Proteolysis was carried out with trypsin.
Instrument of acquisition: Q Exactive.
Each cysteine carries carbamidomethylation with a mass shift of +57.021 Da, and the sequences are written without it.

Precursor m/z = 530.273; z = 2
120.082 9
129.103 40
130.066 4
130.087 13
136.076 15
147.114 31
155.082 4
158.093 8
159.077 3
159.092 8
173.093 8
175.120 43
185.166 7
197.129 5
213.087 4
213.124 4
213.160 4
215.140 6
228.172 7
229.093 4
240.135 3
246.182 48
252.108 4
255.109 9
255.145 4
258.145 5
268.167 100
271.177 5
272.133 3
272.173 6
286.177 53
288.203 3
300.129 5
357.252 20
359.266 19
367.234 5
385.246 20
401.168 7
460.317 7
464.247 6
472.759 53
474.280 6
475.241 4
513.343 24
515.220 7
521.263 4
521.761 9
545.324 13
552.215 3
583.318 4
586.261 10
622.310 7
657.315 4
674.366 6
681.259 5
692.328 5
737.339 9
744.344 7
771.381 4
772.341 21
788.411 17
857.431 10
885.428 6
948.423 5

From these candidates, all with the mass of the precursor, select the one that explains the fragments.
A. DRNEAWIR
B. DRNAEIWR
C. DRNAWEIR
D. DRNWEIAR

The answer is A, DRNEAWIR. In terms of matched b and y ions, the counts are 12 for A, 8 for B, 8 for C and 6 for D.

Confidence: confident
Peak assignments: {"y(1)-NH3+": 158.09, "imm W": 159.09, "y(1)+": 175.12, "b(2)-NH3+": 255.11, "y(2)-NH3+": 271.18, "b(2)+": 272.13, "y(2)+": 288.20, "y(7)-NH3++": 464.25, "y(7)++": 472.76, "y(3)+": 474.28, "b(4)+": 515.22, "p-H2O++": 521.26, "p-NH3++": 521.76, "y(4)+": 545.32, "b(5)+": 586.26, "y(5)+": 674.37, "a(6)+": 744.34, "y(6)-NH3+": 771.38, "b(6)+": 772.34, "y(6)+": 788.41, "a(7)+": 857.43, "b(7)+": 885.43}